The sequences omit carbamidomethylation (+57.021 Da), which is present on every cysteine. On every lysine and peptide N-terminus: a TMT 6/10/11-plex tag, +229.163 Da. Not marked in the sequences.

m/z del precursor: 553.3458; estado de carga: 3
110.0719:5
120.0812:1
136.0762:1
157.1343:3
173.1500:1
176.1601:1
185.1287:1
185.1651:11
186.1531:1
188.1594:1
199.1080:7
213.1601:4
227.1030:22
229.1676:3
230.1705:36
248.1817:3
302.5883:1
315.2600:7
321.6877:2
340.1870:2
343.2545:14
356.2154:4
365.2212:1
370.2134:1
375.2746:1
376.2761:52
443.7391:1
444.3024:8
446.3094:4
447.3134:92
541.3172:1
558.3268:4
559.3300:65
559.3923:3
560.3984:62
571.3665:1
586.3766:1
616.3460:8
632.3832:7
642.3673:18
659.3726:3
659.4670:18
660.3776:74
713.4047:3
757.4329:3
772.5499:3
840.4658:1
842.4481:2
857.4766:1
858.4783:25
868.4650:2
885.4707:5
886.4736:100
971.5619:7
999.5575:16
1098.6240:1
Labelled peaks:
376.2761	y1 +K
447.3134	y2 +A
560.3984	y3 +L
659.4670	y4 +V
772.5499	y5 +I
343.2545	b1 +I
444.3024	b2 +T
559.3300	b3 +D
660.3776	b4 +T
757.4329	b5 +P
886.4736	b6 +E
999.5575	b7 +I
1098.6240	b8 +V
541.3172	b3-H2O
642.3673	b4-H2O
868.4650	b6-H2O
315.2600	a1
632.3832	a4
858.4783	a6
971.5619	a7
157.1343	internal-LA-CO
185.1287	internal-LA
185.1651	internal-IV-CO
199.1080	internal-TP
213.1601	internal-IV
227.1030	internal-PE
340.1870	internal-PEI
230.1705	cleaved tag
Interpretation: ITDTPEIVLAK (confidence 99%)
Theoretical neutral mass: 1657.0068 Da
Backbone bonds with an ion: 10 of 10
Protein match: Nebulin (Neb, A0A571BF58)
Protein positions: 3912-3922
Precursor neutral mass: 1657.016 Da

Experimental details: The analysed material came from Mus musculus. The sample: material: skeletal muscle. The digestion used trypsin. The peptides were measured on Q Exactive HF.